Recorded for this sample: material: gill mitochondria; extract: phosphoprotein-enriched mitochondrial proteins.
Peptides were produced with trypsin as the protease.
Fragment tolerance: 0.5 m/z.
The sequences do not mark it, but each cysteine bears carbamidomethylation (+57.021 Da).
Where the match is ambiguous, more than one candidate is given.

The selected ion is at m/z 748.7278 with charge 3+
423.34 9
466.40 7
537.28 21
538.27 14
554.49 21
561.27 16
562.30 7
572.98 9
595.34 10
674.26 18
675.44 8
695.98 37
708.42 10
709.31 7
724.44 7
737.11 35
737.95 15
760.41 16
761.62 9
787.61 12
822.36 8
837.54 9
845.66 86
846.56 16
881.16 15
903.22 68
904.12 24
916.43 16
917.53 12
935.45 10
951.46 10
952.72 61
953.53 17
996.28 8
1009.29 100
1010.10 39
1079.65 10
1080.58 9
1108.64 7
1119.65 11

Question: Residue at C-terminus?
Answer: Lysine, written K.

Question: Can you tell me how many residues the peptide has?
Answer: A total of 19 residues.

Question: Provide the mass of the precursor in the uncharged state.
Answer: 2243.162 Da, which is the difference m/z − 1.00728 multiplied by 3.

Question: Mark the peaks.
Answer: {"y4": 466.40, "y5 +E": 595.34, "y6 +L": 708.42, "y7 +E": 837.54, "y8 +N": 951.46, "y10 +PA": 1119.65, "y12++ +RD": 695.98, "y14++ +WL": 845.66, "y15++ +D": 903.22, "y16++ +V": 952.72, "y17++ +I": 1009.29, "b4-NH3": 423.34, "b5-H2O": 537.28, "b6-NH3": 724.44, "b9-NH3": 1108.64, "b9-H2O++": 554.49, "b15-H2O++": 881.16}

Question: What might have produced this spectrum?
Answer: QVIVDWLRDPANELEFTAK
Confidence: high, 99%

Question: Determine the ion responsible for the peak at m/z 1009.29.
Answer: You are looking at y17++ at m/z 1009.29, which corresponds to the last 17 residues (IVDWLRDPANELEFTAK), charge 2+.